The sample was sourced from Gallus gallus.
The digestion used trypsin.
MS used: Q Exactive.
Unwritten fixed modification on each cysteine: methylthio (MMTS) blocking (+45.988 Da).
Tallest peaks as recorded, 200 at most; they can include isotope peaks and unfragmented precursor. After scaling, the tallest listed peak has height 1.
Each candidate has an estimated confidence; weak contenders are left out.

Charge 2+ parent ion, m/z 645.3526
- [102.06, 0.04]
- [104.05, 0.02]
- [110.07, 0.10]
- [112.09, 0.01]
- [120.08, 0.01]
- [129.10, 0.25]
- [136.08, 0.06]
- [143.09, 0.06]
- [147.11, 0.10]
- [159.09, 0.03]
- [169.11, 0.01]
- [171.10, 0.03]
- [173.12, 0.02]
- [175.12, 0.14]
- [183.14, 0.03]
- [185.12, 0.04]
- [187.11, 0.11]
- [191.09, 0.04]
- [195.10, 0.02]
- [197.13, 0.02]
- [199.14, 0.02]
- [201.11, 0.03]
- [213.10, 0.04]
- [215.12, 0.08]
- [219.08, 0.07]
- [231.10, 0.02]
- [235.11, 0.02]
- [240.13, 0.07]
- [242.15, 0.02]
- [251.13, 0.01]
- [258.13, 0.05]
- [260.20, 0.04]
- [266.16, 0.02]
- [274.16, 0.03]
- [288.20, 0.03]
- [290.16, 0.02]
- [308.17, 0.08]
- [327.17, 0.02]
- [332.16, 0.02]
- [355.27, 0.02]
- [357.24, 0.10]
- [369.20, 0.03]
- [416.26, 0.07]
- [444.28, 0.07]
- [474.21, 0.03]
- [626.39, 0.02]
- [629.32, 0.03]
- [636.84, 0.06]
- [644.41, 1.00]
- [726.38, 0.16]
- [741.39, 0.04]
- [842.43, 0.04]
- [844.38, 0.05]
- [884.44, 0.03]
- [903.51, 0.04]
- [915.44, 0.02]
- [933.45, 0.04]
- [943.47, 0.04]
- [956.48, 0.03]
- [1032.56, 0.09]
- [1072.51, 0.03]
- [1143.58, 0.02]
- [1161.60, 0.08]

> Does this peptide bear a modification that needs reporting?
Modifications to report: none.

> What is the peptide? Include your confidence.
1) KEESSTALSPLK	99%

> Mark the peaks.
immonium E at 102.06; y1-H2O at 129.10; y1 at 147.11; y2 at 260.20; y3 at 357.24; y4 at 444.28; b4 at 474.21; parent-NH3++ at 636.84; y9 at 903.51; b9-H2O at 915.44; b9 at 933.45; y10 at 1032.56; b11 at 1143.58; y11 at 1161.60